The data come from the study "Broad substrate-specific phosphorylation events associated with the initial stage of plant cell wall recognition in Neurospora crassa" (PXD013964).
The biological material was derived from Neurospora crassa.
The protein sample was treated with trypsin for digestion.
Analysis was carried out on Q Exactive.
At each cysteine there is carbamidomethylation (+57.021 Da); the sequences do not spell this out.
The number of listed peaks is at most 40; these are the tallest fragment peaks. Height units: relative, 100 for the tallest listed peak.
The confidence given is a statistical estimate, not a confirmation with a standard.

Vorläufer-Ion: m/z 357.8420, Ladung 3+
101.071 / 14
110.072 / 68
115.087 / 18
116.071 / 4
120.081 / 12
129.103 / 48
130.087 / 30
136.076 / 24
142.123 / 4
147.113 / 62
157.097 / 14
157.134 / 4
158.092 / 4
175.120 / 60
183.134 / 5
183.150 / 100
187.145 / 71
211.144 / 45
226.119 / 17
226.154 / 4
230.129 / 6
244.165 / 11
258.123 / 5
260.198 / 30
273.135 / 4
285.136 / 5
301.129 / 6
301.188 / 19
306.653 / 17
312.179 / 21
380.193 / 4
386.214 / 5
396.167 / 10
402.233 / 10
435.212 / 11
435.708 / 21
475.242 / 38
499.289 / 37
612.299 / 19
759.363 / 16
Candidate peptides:
- SPQFHYHR (firm)
Modifications: none
Elemental formula: C49H66N16O12
Calculated monoisotopic mass: 1070.5046 Da
Precursor mass error: -0.4 ppm
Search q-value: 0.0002
Protein: Gamma-butyrobetaine dioxygenase (NCU12046, V5IKT0)
Residues whose order the peaks leave open: S1-Q3
Ions assigned: 175.120 is y1+; 312.179 is y2+; 475.242 is y3+; 612.299 is y4+; 306.653 is y4++; 759.363 is y5+; 380.193 is y5++; 158.092 is y1-NH3+; 435.708 is y6-NH3++; 157.097 is a2+; 101.071 is Q immonium; 110.072 is H immonium; 120.081 is F immonium; 136.076 is Y immonium